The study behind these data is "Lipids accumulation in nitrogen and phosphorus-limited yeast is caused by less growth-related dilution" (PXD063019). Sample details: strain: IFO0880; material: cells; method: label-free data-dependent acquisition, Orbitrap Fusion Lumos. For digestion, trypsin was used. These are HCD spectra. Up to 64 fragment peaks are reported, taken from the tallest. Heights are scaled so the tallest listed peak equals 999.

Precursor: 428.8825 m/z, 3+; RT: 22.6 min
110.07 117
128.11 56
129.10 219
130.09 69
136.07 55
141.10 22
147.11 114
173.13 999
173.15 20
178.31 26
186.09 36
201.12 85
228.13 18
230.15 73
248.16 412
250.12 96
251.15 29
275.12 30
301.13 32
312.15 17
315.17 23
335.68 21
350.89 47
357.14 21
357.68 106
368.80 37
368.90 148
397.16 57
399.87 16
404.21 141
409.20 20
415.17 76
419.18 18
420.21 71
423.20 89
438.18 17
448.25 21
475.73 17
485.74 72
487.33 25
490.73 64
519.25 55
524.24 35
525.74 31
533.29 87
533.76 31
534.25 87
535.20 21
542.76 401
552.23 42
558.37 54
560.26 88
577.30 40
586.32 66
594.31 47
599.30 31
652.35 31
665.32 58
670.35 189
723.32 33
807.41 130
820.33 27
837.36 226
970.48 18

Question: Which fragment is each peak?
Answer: y1+ +K = 147.11, y2+ +T = 248.16, y4+ +GD = 420.21, y5+ +L = 533.29, y6+ +H = 670.35, y6++ = 335.68, y7+ +H = 807.41, y7++ = 404.21, y8+ +Y = 970.48, y8++ = 485.74, y9++ +N = 542.76, y10++ +I = 599.30, y10+++ = 399.87, b2+ +SI = 201.12, b3+ +N = 315.17, b9++ = 519.25, y1-H2O+ = 129.10, y1-NH3+ = 130.09, y2-H2O+ = 230.15, y6-H2O+ = 652.35, y9-H2O++ = 533.76, y9-NH3++ = 534.25, a2+ = 173.13, internal IN = 228.13, internal HL = 251.15, internal HH = 275.12, internal YH = 301.13, internal NYH = 415.17, internal HLGD = 423.20, internal NYHH = 552.23, imm(H) = 110.07, imm(Y) = 136.07

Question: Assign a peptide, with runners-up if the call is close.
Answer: {"SINYHHLGDTK": "very strong"}